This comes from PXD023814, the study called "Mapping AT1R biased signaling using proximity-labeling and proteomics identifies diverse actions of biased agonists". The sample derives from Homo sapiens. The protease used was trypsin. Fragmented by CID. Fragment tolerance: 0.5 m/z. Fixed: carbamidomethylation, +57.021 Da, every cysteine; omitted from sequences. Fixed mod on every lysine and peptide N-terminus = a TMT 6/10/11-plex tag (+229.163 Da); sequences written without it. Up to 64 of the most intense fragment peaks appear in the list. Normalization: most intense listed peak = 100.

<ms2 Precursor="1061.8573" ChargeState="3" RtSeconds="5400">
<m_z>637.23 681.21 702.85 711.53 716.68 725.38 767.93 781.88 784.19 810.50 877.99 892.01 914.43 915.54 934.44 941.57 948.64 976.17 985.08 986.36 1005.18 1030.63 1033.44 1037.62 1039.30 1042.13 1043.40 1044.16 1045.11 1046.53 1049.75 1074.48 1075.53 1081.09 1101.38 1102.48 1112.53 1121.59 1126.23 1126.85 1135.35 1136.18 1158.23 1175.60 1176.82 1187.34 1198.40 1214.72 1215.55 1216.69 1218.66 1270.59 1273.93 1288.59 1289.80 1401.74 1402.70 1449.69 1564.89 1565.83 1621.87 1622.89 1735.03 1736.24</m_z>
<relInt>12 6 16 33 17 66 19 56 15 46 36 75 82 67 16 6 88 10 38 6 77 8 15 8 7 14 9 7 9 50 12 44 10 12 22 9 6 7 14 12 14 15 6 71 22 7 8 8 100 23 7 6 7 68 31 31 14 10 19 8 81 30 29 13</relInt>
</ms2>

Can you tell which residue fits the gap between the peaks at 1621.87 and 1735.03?
The difference is 113.16, which corresponds to leucine or isoleucine (L/I), residue mass 113.08.

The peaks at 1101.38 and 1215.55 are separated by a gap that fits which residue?
Difference 114.17, in line with asparagine (N) (residue mass 114.04).

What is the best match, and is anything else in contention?
DYEFMWNPHLGYILTCPSNLGTGLR
Certainty: confident

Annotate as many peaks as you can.
b3 = 637.23 | b9++ = 725.38 | b10++ = 781.88 | b4 = 784.19 | b11++ = 810.50 | b12++ = 892.01 | y9 = 914.43 | b13++ = 948.64 | y18-H2O++ = 976.17 | y18++ = 985.08 | b14++ = 1005.18 | y19++ = 1042.13 | b15-H2O++ = 1046.53 | y10 = 1074.48 | y10 isotope = 1075.53 | b6 = 1101.38 | b6 isotope = 1102.48 | y20-H2O++ = 1126.23 | y20++ or b16++ = 1135.35 | y11 = 1175.60 | b7-NH3 = 1198.40 | b7 = 1215.55 | b7 isotope = 1216.69 | b18-H2O++ = 1218.66 | y12-H2O = 1270.59 | y12 = 1288.59 | y13 = 1401.74 | y13 isotope = 1402.70 | b9 = 1449.69 | y14 = 1564.89 | y14 isotope = 1565.83 | y15 = 1621.87 | y15 isotope = 1622.89 | y16 = 1735.03